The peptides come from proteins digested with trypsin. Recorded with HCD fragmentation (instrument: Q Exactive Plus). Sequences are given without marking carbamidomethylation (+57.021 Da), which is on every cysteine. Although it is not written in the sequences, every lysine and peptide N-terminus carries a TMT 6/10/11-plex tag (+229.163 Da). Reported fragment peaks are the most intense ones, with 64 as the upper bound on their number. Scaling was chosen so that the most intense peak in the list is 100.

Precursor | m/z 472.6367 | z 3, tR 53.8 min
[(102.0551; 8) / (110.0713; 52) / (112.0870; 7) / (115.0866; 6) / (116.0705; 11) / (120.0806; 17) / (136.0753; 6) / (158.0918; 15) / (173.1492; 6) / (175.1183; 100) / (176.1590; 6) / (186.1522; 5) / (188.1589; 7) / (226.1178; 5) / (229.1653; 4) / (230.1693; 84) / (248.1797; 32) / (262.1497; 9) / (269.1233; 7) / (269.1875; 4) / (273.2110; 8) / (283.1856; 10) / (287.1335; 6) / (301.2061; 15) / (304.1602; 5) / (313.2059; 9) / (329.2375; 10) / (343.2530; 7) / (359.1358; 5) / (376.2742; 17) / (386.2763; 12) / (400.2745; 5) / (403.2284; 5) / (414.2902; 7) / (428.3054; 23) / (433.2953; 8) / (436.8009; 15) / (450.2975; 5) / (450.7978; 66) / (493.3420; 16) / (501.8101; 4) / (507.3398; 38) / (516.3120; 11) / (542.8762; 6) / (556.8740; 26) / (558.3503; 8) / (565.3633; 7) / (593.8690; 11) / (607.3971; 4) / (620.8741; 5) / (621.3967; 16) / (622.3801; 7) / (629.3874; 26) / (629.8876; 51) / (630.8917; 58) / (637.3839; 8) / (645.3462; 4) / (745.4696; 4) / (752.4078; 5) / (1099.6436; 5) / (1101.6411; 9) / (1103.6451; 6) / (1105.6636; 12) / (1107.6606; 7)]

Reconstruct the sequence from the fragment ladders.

The precursor at m/z 472.6367, charge 3+, has a neutral mass of 1414.888 Da.

Reading from the C-terminal end, the y series starts at water plus a proton (19.018):
y1 175.1183: +156.1005 = R
y2 304.1602: +129.0419 = E
y3 403.2284: +99.0682 = V
y4 516.3120: +113.0836 = L/I
Between the last y ion and the whole peptide (MH+): 899.58 = a gap that this step does not resolve

The b ions, taken from the N-terminus, build up from a proton (1.007):
b1 301.2061: +300.1988 = A with the terminal +229.16
b2 414.2902: +113.0841 = L/I

Joining the ladders at b 414.2902 and y 516.3120: 486.30 = tentatively E + K(+229.16), order unknown

These singly charged ions give only part of the sequence: AL<gap 486.30>LVER. Any L could be I.

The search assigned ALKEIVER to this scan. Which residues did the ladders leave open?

K(+229.16)E accounts for the 486.30 gap (calc. 486.300).
Peptide mass: 1414.891 Da (calculated).

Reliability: firm
Fragment ions: immonium E 102.0551, immonium R-NH3 112.0870, y1-NH3 158.0918, y1 175.1183, intact tag 230.1693, a1 273.2110, y2-NH3 287.1335, b1 301.2061, y2 304.1602, b3 2+ 386.2763, y3 403.2284, b2 414.2902, b4 2+ 450.7978, y6 2+ 501.8101, b5 2+ 507.3398, y4 516.3120, b6 2+ 556.8740, y7 2+ 558.3503, b7 2+ 621.3967